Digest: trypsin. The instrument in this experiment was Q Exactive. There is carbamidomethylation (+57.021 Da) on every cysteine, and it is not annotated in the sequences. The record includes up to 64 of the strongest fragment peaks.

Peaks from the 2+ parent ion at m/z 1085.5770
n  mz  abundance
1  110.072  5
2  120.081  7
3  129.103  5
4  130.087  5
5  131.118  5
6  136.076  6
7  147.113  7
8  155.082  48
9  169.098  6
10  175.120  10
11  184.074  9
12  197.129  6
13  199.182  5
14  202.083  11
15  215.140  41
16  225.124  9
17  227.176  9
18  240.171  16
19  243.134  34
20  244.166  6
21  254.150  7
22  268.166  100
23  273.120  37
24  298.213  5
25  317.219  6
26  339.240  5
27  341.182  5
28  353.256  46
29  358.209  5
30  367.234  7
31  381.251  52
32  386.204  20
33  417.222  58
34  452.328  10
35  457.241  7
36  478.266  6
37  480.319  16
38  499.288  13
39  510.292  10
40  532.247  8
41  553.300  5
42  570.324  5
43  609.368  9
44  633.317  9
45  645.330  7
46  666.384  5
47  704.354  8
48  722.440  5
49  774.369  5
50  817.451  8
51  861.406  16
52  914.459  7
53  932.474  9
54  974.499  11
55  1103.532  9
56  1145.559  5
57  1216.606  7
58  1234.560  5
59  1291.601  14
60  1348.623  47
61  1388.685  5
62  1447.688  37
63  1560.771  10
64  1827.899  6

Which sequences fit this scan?
SNAIILAVTAANVDLANSDGLK - good, 90%

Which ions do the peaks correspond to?
129.103 y1-H2O | 130.087 y1-NH3 | 147.113 y1 | 184.074 b2-H2O | 202.083 b2 | 273.120 b3 | 317.219 y3 | 358.209 a4 | 386.204 b4 | 499.288 b5 | 633.317 y6 | 666.384 b7-NH3 | 704.354 y7 | 817.451 y8 | 914.459 y9-H2O | 932.474 y9 | 1145.559 y11 | 1216.606 y12 | 1388.685 y14
Likely co-fragmented peptide: EIVPGLIVGGMELSEIDGANR, charge 2, m/z 1085.06; its peaks: 175.120 y1 | 243.134 b2 | 417.222 y4 | 532.247 y5 | 645.330 y6 | 861.406 y8 | 1103.532 y10 | 1291.601 y12 | 1348.623 y13 | 1447.688 y14 | 1560.771 y15